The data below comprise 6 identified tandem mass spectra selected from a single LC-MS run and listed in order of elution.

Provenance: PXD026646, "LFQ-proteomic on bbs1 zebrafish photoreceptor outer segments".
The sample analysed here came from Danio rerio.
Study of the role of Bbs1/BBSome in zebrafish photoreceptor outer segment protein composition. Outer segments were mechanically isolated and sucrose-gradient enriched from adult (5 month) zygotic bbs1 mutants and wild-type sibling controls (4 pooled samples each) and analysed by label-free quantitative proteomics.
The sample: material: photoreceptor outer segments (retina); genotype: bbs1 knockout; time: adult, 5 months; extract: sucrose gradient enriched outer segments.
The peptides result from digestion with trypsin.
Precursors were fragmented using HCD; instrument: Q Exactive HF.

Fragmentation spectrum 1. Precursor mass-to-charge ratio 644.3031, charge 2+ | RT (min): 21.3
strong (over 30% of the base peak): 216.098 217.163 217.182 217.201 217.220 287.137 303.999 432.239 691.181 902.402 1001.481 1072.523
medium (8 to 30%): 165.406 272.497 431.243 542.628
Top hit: TNAVDC[Carbamidomethyl]HTEIK
Posterior probability: 90%
Other candidates: n/a
What each peak is: 902.402 [y7]; 287.137 [b3]; 216.098 [b2]; 1001.481 [y8]; 1072.523 [y9]

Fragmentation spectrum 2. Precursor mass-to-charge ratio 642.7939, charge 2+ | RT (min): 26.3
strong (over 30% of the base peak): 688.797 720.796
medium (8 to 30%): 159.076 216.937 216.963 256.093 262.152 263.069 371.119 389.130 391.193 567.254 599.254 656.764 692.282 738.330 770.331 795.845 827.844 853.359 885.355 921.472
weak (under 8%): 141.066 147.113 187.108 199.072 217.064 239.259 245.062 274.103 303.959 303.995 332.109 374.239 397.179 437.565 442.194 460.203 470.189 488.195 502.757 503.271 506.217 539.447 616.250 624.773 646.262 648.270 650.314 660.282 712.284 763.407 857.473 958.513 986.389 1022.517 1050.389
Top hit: M[Oxidation]DTGTIM[Oxidation]EQVK
Posterior probability: 90%
Other candidates: n/a
What each peak is: 263.069 [b2]; 921.472 [y8]; 650.314 [y5]; 1022.517 [y9]; 199.072 [b2-CH4SO]; 147.113 [y1]; 857.473 [y8-CH4SO]; 502.757 [y9-H2O++]; 763.407 [y6]; 958.513 [y9-CH4SO]; 374.239 [y3]; 245.062 [b2-H2O]
Another precursor seems to contribute: GTDDVGADM[Oxidation]QEMRDESR, 3+, precursor 643.26. Ions: 159.076 [b2]; 262.152 [y2]; 274.103 [b3]; 389.130 [b4]; 391.193 [y3]; 488.195 [b5]; 506.217 [y4]

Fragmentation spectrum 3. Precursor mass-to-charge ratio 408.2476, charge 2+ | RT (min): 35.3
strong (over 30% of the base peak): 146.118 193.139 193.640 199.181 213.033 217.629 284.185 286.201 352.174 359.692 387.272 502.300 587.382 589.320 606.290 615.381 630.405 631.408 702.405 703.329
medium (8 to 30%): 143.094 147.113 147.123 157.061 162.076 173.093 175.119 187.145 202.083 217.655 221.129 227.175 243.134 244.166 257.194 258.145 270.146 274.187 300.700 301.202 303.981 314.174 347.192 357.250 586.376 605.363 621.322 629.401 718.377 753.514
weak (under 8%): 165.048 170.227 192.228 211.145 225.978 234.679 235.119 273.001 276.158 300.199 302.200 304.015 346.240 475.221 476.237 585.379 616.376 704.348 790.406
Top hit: IILEAEK
Posterior probability: 95%
Other candidates: n/a
What each peak is: 589.320 [y5]; 199.181 [a2]; 702.405 [y6]; 347.192 [y3]; 227.175 [b2]; 147.113 [y1]; 258.145 [y2-H2O]; 476.237 [y4]; 276.158 [y2]

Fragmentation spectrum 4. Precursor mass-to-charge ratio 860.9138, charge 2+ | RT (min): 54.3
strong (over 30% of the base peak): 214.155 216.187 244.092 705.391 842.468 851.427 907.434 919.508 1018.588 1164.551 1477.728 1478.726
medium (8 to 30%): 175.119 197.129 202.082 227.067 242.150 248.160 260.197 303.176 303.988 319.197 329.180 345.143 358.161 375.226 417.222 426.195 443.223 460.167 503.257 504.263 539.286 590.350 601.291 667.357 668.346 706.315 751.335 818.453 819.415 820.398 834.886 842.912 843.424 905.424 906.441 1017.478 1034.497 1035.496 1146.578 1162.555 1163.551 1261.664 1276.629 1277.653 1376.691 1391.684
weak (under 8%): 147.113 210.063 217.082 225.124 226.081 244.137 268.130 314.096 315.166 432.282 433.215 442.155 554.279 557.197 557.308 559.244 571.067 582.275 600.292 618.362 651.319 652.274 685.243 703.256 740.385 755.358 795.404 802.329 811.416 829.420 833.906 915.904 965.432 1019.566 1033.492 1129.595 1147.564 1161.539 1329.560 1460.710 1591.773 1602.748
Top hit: DQTDDQVTIDSAIATK
Posterior probability: 99%
Other candidates: n/a
What each peak is: 919.508 [y9]; 1478.726 [y14 13C]; 244.092 [b2]; 1477.728 [y14]; 1018.588 [y10]; 319.197 [y3]; 590.350 [y6]; 460.167 [b4]; 818.453 [y8]; 1376.691 [y13]; 1261.664 [y12]; 248.160 [y2]; 345.143 [b3]; 227.067 [b2-NH3]; 329.180 [int QVT]; 1460.710 [y14-NH3]; 147.113 [y1]; 432.282 [y4]; 442.155 [b4-H2O]; 802.329 [b7]; 685.243 [b6-H2O]; 226.081 [b2-H2O]; 703.256 [b6]

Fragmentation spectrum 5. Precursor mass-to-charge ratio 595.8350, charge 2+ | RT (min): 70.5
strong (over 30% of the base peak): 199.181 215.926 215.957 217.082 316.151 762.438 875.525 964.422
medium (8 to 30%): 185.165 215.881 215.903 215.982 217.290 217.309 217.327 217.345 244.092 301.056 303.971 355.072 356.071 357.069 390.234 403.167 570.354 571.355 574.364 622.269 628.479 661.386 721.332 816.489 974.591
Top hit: TDVITSALSGVK
Posterior probability: 99%
Other candidates: n/a
What each peak is: 762.438 [y8]; 316.151 [b3]; 875.525 [y9]; 217.082 [b2]; 661.386 [y7]; 390.234 [y4]; 974.591 [y10]; 574.364 [y6]

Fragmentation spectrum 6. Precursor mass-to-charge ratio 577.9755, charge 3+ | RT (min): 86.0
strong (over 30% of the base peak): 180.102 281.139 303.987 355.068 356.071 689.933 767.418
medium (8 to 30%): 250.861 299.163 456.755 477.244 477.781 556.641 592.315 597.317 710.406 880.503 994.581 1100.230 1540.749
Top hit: IM[Oxidation]DYSLLLGIHDVAR
Posterior probability: 90%
Other candidates: n/a
What each peak is: 767.418 [y7]; 880.503 [y8]; 597.317 [y5]; 299.163 [y5++]; 710.406 [y6]